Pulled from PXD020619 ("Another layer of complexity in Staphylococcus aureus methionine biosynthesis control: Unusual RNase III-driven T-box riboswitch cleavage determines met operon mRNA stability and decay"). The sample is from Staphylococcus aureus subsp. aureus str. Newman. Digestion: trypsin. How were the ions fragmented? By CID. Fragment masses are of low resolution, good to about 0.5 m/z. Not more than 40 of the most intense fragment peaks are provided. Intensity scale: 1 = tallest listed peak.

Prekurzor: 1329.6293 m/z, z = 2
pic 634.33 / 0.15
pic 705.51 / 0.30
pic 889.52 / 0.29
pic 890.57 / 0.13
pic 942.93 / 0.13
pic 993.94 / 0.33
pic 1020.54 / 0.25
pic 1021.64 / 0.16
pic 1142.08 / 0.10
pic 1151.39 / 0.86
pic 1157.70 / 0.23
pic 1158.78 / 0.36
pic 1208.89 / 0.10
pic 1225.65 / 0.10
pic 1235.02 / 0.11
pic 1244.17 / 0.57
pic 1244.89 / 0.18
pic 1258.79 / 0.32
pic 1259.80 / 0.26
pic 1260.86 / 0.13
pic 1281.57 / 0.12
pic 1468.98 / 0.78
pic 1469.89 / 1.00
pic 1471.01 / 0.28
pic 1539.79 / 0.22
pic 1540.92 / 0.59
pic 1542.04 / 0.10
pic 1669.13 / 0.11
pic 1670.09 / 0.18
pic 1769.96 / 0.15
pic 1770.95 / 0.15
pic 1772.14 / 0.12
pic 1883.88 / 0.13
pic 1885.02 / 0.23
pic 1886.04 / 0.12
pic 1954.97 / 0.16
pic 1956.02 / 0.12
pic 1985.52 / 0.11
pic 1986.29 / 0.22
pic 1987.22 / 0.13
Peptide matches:
#1 GDADAMITGGTEAPITHMAIAGFSASR(+10), probability 90%
Molecular formula: C105[13C]6H178N28[15N]4O39S2
Error: -0.5 ppm
Cleavages seen: 10 of 26
Order not shown by the fragments: G1-T8, G9-T11, P14-I15, M18-I20, G22-S24, A25-R27
Ions assigned: 634.33 y6+; 705.51 y7+; 1020.54 y10+; 1157.70 y11+; 1258.79 y12+; 1468.98 y14+; 1539.79 y15+; 1669.13 y16+; 1883.88 y19+; 942.93 y19++; 1158.78 b24++; 889.52 b10+ or y9+; 1769.96 y17+ or b18+; 1021.64 y10+ iso1; 1259.80 y12+ iso1